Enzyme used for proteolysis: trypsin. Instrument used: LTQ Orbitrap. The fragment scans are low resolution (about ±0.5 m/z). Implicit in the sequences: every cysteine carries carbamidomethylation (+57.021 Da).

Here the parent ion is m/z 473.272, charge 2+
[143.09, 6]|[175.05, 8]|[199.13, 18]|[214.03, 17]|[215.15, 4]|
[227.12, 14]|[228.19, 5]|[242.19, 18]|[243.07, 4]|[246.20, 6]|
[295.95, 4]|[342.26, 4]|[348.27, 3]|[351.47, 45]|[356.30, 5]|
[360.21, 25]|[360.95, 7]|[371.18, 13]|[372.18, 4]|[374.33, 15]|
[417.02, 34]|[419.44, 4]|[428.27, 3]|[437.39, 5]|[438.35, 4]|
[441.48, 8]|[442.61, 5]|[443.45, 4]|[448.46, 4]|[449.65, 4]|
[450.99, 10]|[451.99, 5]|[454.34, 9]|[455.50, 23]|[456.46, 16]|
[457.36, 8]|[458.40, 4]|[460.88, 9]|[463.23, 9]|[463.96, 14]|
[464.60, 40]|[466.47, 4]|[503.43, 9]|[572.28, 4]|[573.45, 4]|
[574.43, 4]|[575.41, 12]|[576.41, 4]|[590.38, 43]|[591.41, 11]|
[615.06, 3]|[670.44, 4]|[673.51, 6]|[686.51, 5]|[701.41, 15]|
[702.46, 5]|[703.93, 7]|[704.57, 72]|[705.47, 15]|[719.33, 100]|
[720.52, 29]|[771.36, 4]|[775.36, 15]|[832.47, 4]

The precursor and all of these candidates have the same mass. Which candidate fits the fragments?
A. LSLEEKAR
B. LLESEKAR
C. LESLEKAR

B (LLESEKAR). b and y ions matched: 9 for A, 15 for B and 10 for C.

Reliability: firm, 99%
Assigned peaks: 175.05 y_1; 199.13 a_2; 227.12 b_2; 246.20 y_2; 360.21 y_6^2+; 374.33 y_3; 417.02 y_7^2+; 464.60 precursor-H2O^2+; 503.43 y_4; 590.38 y_5; 591.41 y_5 isotope; 701.41 y_6-H2O; 719.33 y_6; 720.52 y_6 isotope; 771.36 b_7; 832.47 y_7